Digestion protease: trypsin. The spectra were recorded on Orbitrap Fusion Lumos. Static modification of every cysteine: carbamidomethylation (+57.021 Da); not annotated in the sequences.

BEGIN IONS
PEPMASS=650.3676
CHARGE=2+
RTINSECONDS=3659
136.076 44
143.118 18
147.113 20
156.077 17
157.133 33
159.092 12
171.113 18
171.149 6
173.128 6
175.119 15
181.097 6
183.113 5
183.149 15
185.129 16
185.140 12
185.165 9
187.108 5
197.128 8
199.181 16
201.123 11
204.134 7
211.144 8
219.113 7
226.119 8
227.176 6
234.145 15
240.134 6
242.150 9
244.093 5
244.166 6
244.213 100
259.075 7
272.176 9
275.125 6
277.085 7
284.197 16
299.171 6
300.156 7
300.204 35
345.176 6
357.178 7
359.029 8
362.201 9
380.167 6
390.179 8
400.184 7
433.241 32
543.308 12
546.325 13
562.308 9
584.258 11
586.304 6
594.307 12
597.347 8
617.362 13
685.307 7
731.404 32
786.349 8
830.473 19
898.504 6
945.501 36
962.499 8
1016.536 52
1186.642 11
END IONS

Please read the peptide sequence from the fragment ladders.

At charge 2+, a precursor m/z of 650.3676 gives a neutral mass of 1298.721 Da.

y ladder, read from the C-terminal end, beginning with water plus a proton (19.018):
y1 147.113: +128.095 = K
y2 234.145: +87.032 = S
y3 362.201: +128.056 = Q
y4 433.241: +71.040 = A
y5 546.325: +113.084 = L/I
y6 617.362: +71.037 = A
y7 731.404: +114.042 = N
y8 830.473: +99.069 = V
y9 945.501: +115.028 = D
y10 1016.536: +71.035 = A
y12 1186.642: +170.106 = maybe A + V, or G + L/I; order not shown
Remaining mass between the last y ion and MH+: 113.09 = L/I

b-ion series, N-terminus onward, starting at 1.007 (a proton):
b2 171.113: +170.106 = maybe A + V, or G + L/I; order not shown
b3 284.197: +113.084 = L/I

Joining the ladders at b 171.113 and y 1186.642: 57.02 = G

The matching sequence is LGIADVNAIAQSK, which has a calculated mass of 1298.719 Da. These steps cannot tell L from I.

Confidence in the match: high, 99%
Assigned peaks:
a2 143.118
y1 147.113
b2 171.113
y2 234.145
int(GIA) 242.150
b3 284.197
int(NAI) 299.171
int(IAD) 300.156
y3-NH3 345.176
int(GIAD) 357.178
y3 362.201
int(ADVN) 400.184
y4 433.241
y5 546.325
y6 617.362
y7 731.404
y8 830.473
y9 945.501
y10 1016.536
y12 1186.642